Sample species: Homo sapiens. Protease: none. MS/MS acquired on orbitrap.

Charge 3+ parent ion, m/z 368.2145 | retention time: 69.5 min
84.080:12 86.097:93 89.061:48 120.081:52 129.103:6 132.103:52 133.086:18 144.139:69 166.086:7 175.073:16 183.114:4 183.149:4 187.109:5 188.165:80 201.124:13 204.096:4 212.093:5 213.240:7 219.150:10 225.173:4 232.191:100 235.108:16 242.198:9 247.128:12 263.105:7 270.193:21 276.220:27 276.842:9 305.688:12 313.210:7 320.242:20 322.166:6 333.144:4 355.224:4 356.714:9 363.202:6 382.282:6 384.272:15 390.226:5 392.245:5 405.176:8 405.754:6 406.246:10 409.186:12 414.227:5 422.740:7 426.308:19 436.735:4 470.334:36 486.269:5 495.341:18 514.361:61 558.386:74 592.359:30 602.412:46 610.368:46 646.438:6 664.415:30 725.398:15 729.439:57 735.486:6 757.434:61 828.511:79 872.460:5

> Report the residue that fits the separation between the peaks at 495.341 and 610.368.
The spacing of 115.027 matches aspartate (D), whose residue mass is 115.027.

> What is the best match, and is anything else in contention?
RLPKDFVDL 0.99

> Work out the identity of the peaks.
y1 = 132.103; y2 = 247.128; b2 = 270.193; b4 = 495.341; b5 = 610.368; b5++ = 305.688; b6 = 757.434; b8++ = 486.269; b5-H2O = 592.359; a2 = 242.198; a6 = 729.439; imm(K-NH3) = 84.080; imm(L/I) = 86.097; imm(F) = 120.081

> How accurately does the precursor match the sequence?
That is an error of +3.1 ppm, since the calculated m/z is 368.2134.

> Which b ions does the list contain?
b2, b4, b5, b6 and b8.

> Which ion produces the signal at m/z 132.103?
It is y1 at m/z 132.103: the last residue (L), charge 1+.

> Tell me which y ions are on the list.
y1 and y2.